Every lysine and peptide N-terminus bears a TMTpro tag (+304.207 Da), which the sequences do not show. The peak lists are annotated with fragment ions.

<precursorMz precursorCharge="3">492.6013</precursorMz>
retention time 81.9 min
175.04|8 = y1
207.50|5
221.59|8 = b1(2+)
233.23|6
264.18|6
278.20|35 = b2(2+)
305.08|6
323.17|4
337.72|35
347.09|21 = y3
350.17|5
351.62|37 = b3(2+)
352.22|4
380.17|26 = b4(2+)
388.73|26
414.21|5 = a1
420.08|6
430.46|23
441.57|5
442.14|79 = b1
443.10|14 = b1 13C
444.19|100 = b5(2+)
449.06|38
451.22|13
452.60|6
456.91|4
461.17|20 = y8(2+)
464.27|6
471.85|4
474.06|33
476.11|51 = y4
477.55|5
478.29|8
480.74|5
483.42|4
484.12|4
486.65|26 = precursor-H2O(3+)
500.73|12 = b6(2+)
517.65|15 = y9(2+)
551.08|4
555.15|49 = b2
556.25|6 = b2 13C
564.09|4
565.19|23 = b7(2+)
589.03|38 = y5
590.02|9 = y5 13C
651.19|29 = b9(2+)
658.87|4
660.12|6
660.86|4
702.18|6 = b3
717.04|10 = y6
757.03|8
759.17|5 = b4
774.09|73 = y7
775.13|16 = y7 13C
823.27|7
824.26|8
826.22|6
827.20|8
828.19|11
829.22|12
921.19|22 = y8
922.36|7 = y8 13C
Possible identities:
  HLFGQLEGDR [99%]
Molecular formula: C59[13C]7H103N17[15N]2O19
Error: -2.2 ppm
Explained intensity: 69%
Bond coverage: 8 of 9

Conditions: Organism of origin: Bacillus phage SPO1. Sample conditions: material: phage-infected cell lysate; extract: soluble protein after heat treatment (PISA); multiplexed conditions: buffer control, 3′3′-cGAMP 200 µM, 3′3′-cGG 200 µM; heat gradient 48–58 °C. The protein sample was treated with trypsin for digestion. Peptides were fragmented with CID and the spectra were recorded on Orbitrap Eclipse. The fragment scans are low resolution (about ±0.5 m/z).